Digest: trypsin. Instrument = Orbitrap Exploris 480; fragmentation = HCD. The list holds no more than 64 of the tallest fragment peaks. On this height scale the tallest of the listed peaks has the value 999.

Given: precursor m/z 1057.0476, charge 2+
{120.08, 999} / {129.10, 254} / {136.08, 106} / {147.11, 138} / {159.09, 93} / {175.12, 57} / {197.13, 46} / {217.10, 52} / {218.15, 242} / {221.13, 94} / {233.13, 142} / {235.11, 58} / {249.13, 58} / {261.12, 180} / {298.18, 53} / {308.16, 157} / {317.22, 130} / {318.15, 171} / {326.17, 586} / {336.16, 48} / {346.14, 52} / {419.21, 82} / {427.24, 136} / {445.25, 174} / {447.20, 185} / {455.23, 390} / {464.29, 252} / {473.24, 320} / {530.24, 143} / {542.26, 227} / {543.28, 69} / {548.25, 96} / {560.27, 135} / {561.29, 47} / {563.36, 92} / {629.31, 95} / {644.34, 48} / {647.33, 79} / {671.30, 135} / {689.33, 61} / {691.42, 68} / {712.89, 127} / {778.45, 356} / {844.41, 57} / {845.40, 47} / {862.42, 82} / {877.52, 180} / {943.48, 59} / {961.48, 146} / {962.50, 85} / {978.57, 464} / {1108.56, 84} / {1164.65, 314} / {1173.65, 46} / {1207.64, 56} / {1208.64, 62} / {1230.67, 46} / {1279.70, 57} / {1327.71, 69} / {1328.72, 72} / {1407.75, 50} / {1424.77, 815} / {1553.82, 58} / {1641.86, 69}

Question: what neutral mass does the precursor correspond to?
Neutral mass = 2 × (m/z − 1.00728) = 2112.081 Da.

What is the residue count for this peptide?
The peptide is 18 residues long.

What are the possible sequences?
(pyro)-QITFSEPYWTVSQVFVAK 0.99

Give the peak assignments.
120.08 Imm-F
129.10 y1-H2O
136.08 Imm-Y
147.11 y1
159.09 Imm-W
197.13 a2
218.15 y2
221.13 internal TF-CO
233.13 internal PY-CO
235.11 internal FS
249.13 internal TF
261.12 internal PY
298.18 a3
308.16 b3-H2O
317.22 y3
318.15 internal TFS-H2O
326.17 b3
336.16 internal TFS
445.25 a4
455.23 b4-H2O
464.29 y4
473.24 b4
542.26 b5-H2O
548.25 internal PYWT
560.27 b5
563.36 y5
671.30 b6-H2O
689.33 b6
691.42 y6
712.89 y12++
778.45 y7
877.52 y8
978.57 y9
1164.65 y10
1327.71 y11
1328.72 y11 M+1
1407.75 y12-NH3
1424.77 y12
1553.82 y13

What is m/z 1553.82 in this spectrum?
m/z 1553.82, ion y13, the last 13 residues (EPYWTVSQVFVAK), charge 1+.

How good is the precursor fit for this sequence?
Expected m/z 1057.0357; deviation +11.3 ppm.

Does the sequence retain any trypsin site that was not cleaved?
There are none.

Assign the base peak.
Assignment for m/z 120.08: Imm-F, i.e. the immonium ion of phenylalanine.